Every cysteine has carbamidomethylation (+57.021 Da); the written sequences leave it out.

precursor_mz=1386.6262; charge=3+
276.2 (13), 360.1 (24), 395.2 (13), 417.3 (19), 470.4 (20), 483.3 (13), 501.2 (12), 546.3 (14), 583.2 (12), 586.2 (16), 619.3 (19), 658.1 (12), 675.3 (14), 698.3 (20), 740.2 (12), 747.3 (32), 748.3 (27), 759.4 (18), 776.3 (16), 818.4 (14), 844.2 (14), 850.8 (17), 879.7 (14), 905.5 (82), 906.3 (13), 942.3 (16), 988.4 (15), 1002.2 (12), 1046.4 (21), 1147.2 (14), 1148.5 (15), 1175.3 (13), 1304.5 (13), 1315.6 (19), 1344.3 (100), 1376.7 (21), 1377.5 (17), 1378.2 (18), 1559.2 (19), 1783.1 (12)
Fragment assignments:
mz,ion
276.2,y2+
619.3,y5+
747.3,y7+
818.4,y8+
905.5,y9+
1376.7,y26++
360.1,b3+
546.3,b5+
675.3,b6+
776.3,b7+
906.3,y9+ 13C
Putative IDs: {"ETEADETTEEISAGALTEEKTEADETTEEISAGALTEEK": "probable"}
PTMs: none; Chemical formula: C169H273N41O80; Cleavages seen: 10 of 38; Protein: Protein serine/threonine phosphatase (Tery_3509, Q10YS5); Protein's organism: Trichodesmium erythraeum; Precursor neutral mass: 4156.857 Da; Order taken from the database: E1-E3, A4-D5, T8-A13, G14-I30, G33-A34, L35-E37, E38-K39

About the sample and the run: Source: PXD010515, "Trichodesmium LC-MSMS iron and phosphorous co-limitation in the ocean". Organism: Trichodesmium erythraeum IMS101. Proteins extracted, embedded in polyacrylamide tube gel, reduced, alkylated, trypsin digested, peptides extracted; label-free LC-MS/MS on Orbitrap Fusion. Protein cleavage by trypsin. Instrument: Orbitrap Fusion. Low-resolution MS/MS; allow 0.5 m/z on fragment masses.